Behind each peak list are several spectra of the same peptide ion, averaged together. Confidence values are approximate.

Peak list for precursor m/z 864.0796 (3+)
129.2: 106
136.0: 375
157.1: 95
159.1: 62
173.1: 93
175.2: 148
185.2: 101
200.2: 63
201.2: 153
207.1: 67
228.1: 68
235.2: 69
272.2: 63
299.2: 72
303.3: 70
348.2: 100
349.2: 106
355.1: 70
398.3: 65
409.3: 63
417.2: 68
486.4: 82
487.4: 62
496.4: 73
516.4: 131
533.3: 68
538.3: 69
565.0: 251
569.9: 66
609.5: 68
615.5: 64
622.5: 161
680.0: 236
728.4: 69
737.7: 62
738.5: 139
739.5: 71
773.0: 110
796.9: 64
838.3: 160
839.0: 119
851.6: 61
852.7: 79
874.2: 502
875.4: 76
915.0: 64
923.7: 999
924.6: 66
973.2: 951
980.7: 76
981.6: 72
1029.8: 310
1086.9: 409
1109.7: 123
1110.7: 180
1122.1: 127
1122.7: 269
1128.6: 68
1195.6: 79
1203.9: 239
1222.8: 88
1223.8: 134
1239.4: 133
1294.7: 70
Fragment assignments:
- 175.2: y1
- 409.3: y3
- 538.3: y4
- 738.5: y6
- 1128.6: y9
- 565.0: y9++
- 622.5: y10++
- 680.0: y11++
- 773.0: y13++
- 838.3: y14++
- 874.2: y15++
- 923.7: y16++
- 973.2: y17++
- 1029.8: y18++
- 1086.9: y19++
- 1122.1: y20++
- 1203.9: y21++
- 1239.4: y22++
- 185.2: b2
- 348.2: b3
- 533.3: b5
- 516.4: b5-NH3
- 157.1: a2 or y1-H2O
- 136.0: Imm-Y
- 739.5: y6 iso1
Candidate sequences:
- LAYANLVVAMADDDFSRAEESFR: 99%
Mods: none | Calculated monoisotopic mass: 2589.2170 Da | Matched intensity: 64% | Order taken from the database: A11-D12, F15-R17, A18-E19, S21-F22

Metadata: Sample species: Zea mays. Acquired with HCD fragmentation. Fragment masses are of low resolution, good to about 0.5 m/z.